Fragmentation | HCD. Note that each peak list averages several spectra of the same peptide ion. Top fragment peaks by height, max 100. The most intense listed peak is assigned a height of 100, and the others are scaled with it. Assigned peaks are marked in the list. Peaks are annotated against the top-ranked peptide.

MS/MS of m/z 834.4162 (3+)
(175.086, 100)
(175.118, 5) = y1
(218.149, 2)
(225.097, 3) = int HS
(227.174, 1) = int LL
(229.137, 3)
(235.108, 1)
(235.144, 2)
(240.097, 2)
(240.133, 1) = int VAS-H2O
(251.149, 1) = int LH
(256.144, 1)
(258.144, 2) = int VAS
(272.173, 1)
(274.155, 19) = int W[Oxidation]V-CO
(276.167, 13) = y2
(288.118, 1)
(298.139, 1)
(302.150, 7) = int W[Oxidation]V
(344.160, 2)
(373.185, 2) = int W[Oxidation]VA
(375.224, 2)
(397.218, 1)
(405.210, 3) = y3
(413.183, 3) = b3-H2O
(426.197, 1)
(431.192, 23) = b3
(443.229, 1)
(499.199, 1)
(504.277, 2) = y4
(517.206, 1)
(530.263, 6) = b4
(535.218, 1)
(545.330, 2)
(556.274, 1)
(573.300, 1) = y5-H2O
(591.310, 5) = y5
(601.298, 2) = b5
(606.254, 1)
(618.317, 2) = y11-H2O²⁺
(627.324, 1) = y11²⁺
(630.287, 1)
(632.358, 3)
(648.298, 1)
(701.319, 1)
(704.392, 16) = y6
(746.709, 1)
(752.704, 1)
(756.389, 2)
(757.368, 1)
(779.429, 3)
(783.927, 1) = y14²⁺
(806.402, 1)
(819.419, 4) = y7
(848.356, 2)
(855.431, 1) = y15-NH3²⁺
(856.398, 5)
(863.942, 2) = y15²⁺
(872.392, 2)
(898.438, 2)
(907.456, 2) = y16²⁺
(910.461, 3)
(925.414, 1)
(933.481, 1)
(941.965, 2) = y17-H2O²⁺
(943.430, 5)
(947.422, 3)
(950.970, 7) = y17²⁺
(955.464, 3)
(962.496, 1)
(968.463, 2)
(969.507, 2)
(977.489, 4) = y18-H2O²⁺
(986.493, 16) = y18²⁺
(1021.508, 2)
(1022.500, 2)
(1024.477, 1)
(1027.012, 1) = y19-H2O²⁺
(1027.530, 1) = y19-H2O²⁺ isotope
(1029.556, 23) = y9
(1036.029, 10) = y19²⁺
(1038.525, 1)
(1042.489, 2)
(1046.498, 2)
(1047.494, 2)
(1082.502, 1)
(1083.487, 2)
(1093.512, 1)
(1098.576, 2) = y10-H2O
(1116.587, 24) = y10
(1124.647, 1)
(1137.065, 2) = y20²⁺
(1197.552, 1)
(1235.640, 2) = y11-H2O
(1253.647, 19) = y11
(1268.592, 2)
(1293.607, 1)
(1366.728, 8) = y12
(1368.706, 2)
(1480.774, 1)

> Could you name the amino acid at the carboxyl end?
Arginine, i.e. R.

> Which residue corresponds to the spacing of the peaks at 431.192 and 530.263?
It works out to 99.071, which fits valine (V) (residue mass 99.068).

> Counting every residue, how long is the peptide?
It has 22 residues.

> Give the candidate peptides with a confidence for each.
DLW[Oxidation]VASSC[Carbamidomethyl]SLLHSPIDLSVETR
ID confidence: 0.99

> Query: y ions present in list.
y1, y2, y3, y4, y5, y6, y7, y9, y10, y11, y12, y14, y15, y16, y17, y18, y19 and y20.